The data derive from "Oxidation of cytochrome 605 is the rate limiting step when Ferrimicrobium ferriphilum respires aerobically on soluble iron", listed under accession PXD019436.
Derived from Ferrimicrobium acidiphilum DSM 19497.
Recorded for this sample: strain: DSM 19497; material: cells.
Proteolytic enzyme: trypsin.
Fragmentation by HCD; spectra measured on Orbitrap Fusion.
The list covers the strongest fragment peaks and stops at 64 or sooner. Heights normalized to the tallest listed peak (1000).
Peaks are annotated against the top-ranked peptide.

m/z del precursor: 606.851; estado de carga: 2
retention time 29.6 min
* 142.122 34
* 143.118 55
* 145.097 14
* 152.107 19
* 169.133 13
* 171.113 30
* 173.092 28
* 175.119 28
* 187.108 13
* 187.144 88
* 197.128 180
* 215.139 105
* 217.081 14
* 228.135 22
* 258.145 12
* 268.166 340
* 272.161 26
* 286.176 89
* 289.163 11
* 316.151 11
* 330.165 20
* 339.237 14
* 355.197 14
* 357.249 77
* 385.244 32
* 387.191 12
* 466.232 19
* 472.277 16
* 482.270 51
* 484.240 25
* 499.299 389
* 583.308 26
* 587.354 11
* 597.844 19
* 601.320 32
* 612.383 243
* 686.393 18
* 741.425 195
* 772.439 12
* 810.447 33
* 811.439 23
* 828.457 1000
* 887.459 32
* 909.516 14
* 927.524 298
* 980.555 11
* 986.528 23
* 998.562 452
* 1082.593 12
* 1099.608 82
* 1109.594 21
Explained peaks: 175.119 is y1 +R; 289.163 is y2 +N; 499.299 is y4 +PL; 612.383 is y5 +L; 741.425 is y6 +E; 828.457 is y7 +S; 927.524 is y8 +V; 998.562 is y9 +A; 1099.608 is y10 +T; 215.139 is b2 +LT; 286.176 is b3 +A; 385.244 is b4 +V; 472.277 is b5 +S; 601.320 is b6 +E; 482.270 is y4-NH3; 810.447 is y7-H2O; 811.439 is y7-NH3; 909.516 is y8-H2O; 980.555 is y9-H2O; 1082.593 is y10-NH3; 197.128 is b2-H2O; 268.166 is b3-H2O; 583.308 is b6-H2O; 187.144 is a2; 357.249 is a4; 597.844 is p-H2O++; 143.118 is internal AV-CO; 145.097 is internal TA-CO; 171.113 is internal AV; 173.092 is internal TA; 187.108 is internal VS; 217.081 is internal SE; 228.135 is internal LN; 258.145 is internal AVS; 272.161 is internal TAV; 316.151 is internal VSE; 330.165 is internal SEL
Assignment: LTAVSELPLNR (99%)
Mods: none; Theoretical neutral mass: 1211.6874 Da; Backbone bonds with an ion: 9 of 10; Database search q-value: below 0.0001; Source protein: Protoporphyrinogen oxidase (FEAC_01850, A0A0D8FY47); Measured neutral mass: 1211.687 Da